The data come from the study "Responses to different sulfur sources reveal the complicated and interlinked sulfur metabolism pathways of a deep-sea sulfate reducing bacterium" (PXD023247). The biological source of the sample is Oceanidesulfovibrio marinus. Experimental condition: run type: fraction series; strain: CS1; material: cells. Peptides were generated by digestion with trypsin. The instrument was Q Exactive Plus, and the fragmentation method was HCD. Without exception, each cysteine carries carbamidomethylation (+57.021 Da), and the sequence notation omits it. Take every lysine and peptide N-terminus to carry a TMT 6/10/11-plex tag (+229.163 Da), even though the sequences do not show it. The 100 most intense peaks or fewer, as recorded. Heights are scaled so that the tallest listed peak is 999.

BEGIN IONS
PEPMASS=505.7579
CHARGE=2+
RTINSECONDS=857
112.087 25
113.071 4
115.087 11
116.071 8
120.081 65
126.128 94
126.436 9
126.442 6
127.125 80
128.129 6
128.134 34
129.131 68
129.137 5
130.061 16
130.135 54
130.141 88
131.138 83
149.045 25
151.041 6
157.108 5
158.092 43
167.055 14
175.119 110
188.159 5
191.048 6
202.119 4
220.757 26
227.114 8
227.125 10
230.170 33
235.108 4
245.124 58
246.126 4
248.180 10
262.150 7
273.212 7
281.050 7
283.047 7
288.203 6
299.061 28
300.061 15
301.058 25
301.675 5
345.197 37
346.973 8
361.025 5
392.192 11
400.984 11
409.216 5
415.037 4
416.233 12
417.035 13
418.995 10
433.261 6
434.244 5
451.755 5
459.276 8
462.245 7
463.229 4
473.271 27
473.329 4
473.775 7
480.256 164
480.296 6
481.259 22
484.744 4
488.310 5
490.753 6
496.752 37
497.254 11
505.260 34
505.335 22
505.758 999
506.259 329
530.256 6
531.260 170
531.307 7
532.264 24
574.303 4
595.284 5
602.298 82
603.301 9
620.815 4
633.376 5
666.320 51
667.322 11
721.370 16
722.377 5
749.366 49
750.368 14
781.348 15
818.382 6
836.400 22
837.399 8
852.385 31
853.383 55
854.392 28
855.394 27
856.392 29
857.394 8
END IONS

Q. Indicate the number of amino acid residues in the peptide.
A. A total of 7 residues.

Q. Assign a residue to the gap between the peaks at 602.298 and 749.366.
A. Spacing 147.068 -> phenylalanine (F), residue mass 147.068.

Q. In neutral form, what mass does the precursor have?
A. Result 1009.501 Da; calc: (m/z − 1.00728) × 2.

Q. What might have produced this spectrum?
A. DADAFSR
Match probability: 99%

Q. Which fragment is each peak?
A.
y1 +R	175.119
y2 +S	262.150
y3 +F	409.216
y4 +A	480.256
y5 +D	595.284
y6 +A	666.320
b1 +D	345.197
b2 +A	416.233
b3 +D	531.260
b4 +A	602.298
b5 +F	749.366
b6 +S	836.400
y1-H2O	157.108
y1-NH3	158.092
y2-NH3	245.124
y3-NH3	392.192
y4-H2O	462.245
y4-NH3	463.229
b6-H2O	818.382
a4	574.303
a5	721.370
parent-H2O 2+	496.752
parent 2+	505.758
internal FS	235.108
imm(R-NH3)	112.087
imm(F)	120.081
tag ion	230.170
tag reporter	126.128
tag reporter	127.125
tag reporter	128.129
tag reporter	128.134
tag reporter	129.131
tag reporter	129.137
tag reporter	130.135
tag reporter	130.141
tag reporter	131.138
y2-NH3 iso1	246.126
y4 iso1	481.259
parent-H2O 2+ iso1	497.254
parent 2+ iso1	506.259
b3 iso1	532.264
b4 iso1	603.301
y6 iso1	667.322
a5 iso1	722.377
b5 iso1	750.368
b6 iso1	837.399

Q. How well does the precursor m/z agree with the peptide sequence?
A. Calculated m/z: 505.7589; error: -1.9 ppm.